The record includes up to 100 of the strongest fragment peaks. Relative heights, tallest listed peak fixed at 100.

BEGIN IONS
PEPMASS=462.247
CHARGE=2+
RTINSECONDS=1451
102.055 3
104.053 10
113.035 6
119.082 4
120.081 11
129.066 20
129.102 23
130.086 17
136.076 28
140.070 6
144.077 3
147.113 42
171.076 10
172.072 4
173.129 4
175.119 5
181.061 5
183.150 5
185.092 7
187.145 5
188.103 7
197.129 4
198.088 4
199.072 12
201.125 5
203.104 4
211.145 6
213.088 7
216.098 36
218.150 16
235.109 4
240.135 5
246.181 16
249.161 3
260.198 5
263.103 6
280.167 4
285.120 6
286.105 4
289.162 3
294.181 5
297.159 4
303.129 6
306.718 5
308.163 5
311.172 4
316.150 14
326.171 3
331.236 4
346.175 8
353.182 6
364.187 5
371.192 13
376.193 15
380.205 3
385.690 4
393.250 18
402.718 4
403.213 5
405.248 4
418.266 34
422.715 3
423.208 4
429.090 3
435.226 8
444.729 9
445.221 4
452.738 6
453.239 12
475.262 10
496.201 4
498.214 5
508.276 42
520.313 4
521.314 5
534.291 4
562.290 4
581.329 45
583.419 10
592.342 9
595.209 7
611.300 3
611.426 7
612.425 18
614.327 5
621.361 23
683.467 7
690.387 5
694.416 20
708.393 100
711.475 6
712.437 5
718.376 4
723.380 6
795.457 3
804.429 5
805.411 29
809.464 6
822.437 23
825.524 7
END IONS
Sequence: TNSLDFVK
Estimated confidence: 0.99
PTMs: none
Monoisotopic mass: 922.4760 Da
Intensity explained: 47%
Backbone bonds with an ion: 7 of 7
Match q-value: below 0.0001
Source protein: Diadenylate cyclase (dacA, F0RGE8)
Protein's organism: Cellulophaga lytica
Fragment ions: 120.081 is imm. F, 129.102 is y1-H2O, 130.086 is y1-NH3, 147.113 is y1, 173.129 is int(SL-CO), 188.103 is a2, 198.088 is b2-H2O, 199.072 is b2-NH3, 201.125 is int(SL), 216.098 is b2, 235.109 is int(DF-CO), 246.181 is y2, 263.103 is int(DF), 285.120 is b3-H2O, 286.105 is b3-NH3, 303.129 is b3, 316.150 is int(SLD), 393.250 is y3, 402.718 is y7-H2O++, 403.213 is y7-NH3++, 453.239 is p-H2O++, 508.276 is y4, 621.361 is y5, 690.387 is y6-H2O, 708.393 is y6, 804.429 is y7-H2O, 805.411 is y7-NH3, 822.437 is y7
Probable second peptide in the scan: ETLYSLAK/2 at m/z 462.76, with 218.150 is y2, 331.236 is y3, 418.266 is y4, 581.329 is y5, 694.416 is y6, 795.457 is y7

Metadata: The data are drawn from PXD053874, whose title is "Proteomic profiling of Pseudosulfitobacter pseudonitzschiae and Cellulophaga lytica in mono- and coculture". Organisms in this study: Cellulophaga lytica and Pseudosulfitobacter pseudonitzschiae. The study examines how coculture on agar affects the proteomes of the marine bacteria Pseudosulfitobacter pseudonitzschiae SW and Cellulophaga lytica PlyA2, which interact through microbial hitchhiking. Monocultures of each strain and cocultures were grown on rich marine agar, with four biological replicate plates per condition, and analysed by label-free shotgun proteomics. Conditions of this sample: material: cells from agar colonies; medium: RMAR agar (1.2% agar). The peptides come from proteins digested with trypsin. These are HCD spectra acquired on Orbitrap Exploris 480.